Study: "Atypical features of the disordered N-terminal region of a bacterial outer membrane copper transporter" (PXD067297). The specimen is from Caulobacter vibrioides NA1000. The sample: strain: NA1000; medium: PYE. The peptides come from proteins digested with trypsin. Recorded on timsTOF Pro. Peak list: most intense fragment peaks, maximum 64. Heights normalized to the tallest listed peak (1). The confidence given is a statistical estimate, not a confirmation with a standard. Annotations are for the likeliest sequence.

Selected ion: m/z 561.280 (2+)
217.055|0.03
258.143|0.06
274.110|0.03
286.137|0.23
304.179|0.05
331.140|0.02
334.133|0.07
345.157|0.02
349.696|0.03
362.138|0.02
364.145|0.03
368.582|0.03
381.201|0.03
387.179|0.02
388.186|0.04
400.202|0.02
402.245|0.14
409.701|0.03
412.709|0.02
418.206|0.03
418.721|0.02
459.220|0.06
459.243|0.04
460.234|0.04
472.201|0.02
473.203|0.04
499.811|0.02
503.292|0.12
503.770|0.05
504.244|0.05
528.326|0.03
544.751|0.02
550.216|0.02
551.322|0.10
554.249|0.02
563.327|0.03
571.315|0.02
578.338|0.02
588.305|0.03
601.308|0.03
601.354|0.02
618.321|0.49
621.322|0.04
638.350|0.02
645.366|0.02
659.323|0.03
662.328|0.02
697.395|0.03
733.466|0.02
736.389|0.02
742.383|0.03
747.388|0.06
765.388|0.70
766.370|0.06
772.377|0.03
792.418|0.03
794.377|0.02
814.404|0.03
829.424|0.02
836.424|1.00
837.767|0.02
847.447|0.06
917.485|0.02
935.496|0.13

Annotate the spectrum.
| m/z | ion |
|---|---|
| 402.245 | y4 |
| 503.292 | y5 |
| 618.321 | y6 |
| 765.388 | y7 |
| 836.424 | y8 |
| 418.721 | y8 2+ |
| 935.496 | y9 |
| 503.770 | y10 2+ |
| 286.137 | b3 |
| 504.244 | b5 |
| 917.485 | y9-H2O |
| 459.243 | y9-H2O 2+ |
| 258.143 | a3 |

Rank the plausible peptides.
DAVAFDTVAGR
Estimated confidence: 99%

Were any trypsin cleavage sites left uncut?
None present.

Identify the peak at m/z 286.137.
m/z 286.137 is identified as b3, representing the first 3 residues (DAV), charge 1+.

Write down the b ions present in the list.
b3 and b5.